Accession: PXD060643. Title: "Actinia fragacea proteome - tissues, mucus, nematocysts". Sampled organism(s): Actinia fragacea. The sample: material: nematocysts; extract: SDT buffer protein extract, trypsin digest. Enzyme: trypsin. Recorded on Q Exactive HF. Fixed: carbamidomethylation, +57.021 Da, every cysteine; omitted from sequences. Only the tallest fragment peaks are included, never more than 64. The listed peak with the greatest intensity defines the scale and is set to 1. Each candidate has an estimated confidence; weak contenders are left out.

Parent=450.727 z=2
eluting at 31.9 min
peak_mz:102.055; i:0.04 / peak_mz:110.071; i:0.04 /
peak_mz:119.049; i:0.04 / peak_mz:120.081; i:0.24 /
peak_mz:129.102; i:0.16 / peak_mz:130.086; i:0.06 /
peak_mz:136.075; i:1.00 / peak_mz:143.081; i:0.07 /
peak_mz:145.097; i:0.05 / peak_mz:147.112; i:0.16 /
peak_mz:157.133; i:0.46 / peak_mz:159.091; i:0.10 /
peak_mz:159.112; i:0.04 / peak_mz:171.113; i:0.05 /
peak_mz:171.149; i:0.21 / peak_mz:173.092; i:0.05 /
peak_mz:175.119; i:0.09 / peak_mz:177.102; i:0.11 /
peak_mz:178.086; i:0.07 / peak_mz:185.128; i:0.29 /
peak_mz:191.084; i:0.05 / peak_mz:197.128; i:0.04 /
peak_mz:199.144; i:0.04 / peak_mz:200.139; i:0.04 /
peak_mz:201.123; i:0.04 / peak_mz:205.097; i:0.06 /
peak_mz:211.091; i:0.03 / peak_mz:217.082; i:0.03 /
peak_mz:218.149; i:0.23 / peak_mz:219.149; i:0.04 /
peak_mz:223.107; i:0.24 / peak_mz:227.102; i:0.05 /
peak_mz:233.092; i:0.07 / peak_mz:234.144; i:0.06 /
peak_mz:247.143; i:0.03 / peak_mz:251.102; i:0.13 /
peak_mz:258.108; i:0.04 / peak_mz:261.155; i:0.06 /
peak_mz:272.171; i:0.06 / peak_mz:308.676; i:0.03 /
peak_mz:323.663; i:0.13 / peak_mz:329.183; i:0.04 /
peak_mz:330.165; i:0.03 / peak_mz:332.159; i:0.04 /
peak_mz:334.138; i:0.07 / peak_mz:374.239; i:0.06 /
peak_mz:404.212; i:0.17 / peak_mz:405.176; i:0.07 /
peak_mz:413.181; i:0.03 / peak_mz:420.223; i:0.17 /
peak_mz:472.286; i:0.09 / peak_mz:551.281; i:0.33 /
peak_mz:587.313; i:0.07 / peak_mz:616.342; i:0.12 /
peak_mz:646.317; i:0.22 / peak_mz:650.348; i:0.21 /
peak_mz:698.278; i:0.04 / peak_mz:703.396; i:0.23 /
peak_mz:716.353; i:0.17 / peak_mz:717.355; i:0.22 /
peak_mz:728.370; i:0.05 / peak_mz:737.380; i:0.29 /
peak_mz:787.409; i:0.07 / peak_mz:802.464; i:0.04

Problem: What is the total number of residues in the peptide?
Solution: The peptide is 8 residues long.

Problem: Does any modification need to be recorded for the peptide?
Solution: No modification to report.

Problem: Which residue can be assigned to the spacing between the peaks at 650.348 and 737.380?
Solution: The difference is 87.032, which corresponds to serine (S), residue mass 87.032.

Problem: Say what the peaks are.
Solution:
147.112  y1 +K
218.149  y2 +A
404.212  y4 +GE
551.281  y5 +F
650.348  y6 +V
737.380  y7 +S
251.102  b2 +YS
129.102  y1-H2O
130.086  y1-NH3
200.139  y2-H2O
201.123  y2-NH3
329.183  y3-H2O
330.165  y3-NH3
233.092  b2-H2O
332.159  b3-H2O
223.107  a2
177.102  int FG-CO
205.097  int FG
219.149  int VF-CO
247.143  int VF
258.108  int GEA
334.138  int FGE
405.176  int FGEA
102.055  imm(E)
120.081  imm(F)
136.075  imm(Y)

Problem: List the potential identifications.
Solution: YSVFGEAK
Assignment confidence: secure

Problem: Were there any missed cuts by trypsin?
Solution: No missed cleavages.

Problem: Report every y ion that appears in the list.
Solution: y1, y2, y4, y5, y6 and y7.